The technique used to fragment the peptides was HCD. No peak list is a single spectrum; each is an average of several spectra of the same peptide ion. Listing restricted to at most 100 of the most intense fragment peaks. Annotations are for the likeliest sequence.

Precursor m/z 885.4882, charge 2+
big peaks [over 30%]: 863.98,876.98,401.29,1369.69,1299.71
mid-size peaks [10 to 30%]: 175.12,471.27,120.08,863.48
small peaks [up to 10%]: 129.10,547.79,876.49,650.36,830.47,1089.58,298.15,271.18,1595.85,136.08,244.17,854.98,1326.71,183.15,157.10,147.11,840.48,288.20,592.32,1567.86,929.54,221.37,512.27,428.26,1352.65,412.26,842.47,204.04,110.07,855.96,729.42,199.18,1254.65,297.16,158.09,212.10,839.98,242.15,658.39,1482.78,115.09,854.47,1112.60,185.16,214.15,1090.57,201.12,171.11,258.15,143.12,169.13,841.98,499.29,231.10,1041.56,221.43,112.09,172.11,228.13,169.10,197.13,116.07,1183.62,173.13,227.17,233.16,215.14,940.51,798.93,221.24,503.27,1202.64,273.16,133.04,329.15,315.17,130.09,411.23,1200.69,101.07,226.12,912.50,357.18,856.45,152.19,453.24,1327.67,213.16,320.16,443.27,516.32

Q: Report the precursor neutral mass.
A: 1768.962 Da, i.e. (m/z − 1.00728) × 2.

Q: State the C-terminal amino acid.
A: Arginine (R).

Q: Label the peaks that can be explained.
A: immonium R-NH3 (112.09) | a1+ (129.10) | immonium C(cam) (133.04) | b1+ (157.10) | y1-NH3+ (158.09) | VT-CO internal (173.13) | y1+ (175.12) | IL-CO internal (199.18) | VT internal (201.12) | IL internal (227.17) | b2+ (258.15) | y2-NH3+ (271.18) | y2+ (288.20) | b3-H2O+ (297.16) | b3+ (315.17) | AAAD internal (329.15) | y3+ (401.29) | a4+ (443.27) | b4+ (471.27) | y4-NH3+ (499.29) | b9-H2O++ (512.27) | y4+ (516.32) | b10-H2O++ (547.79) | b11++ (592.32) | y12++ (650.36) | y6+ (658.39) | y7+ (729.42) | y15-NH3++ (798.93) | y8+ (830.47) | prec-H2O++ (876.49) | prec-NH3++ (876.98) | y9-NH3+ (912.50) | y9+ (929.54) | b8+ (940.51) | b9+ (1041.56) | y10+ (1089.58) | y10+ 13C (1090.57) | b10+ (1112.60) | b11+ (1183.62) | y11+ (1202.64) | b12+ (1254.65) | y12+ (1299.71) | b13-NH3+ (1352.65) | b13+ (1369.69) | b14+ (1482.78) | a15+ (1567.86) | b15+ (1595.85)

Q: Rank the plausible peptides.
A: [Carbamyl]-LTGRPIC[Carbamidomethyl]VTAAADILR
Posterior probability: 99%

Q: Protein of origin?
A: PhoH-like protein (ybeZ, P0A9K3), residues 49 to 64.

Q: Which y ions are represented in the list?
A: y1, y2, y3, y4, y6, y7, y8, y9, y10, y11 and y12.

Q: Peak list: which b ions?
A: b1, b2, b3, b4, b8, b9, b10, b11, b12, b13, b14 and b15.

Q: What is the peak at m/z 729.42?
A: It is y7+ at m/z 729.42: the last 7 residues (AAADILR), charge 1+.